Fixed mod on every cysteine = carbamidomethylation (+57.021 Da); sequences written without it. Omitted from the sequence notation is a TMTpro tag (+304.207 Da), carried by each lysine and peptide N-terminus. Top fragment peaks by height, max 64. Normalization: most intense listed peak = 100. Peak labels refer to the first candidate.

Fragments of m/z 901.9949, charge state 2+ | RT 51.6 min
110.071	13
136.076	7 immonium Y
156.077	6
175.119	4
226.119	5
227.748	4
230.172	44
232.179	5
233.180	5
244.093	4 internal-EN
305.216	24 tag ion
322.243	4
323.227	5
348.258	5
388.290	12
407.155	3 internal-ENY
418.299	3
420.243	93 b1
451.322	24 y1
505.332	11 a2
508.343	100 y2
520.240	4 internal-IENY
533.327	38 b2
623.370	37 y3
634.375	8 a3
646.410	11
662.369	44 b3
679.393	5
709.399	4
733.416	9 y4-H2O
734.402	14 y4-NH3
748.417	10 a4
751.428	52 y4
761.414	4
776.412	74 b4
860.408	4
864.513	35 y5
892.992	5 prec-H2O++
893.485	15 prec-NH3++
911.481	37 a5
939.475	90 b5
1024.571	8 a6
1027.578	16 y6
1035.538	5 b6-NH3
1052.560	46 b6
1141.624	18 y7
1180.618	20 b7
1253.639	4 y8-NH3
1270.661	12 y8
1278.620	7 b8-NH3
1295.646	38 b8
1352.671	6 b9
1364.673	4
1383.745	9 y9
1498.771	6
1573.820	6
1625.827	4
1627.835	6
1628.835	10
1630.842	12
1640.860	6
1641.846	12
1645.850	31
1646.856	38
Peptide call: DIENYIQDGK
Estimated confidence: 99%
Formula: C67[13C]14H129N15[15N]4O26
Calculated mass: 1801.9707 Da
Error: +2.5 ppm
Explained intensity: 77%
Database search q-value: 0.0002
Taxon: Homo sapiens

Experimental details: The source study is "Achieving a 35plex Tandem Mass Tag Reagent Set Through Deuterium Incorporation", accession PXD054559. organism=Homo sapiens. The sample: material: cells. The proteins underwent trypsin digestion. Frag. method: HCD.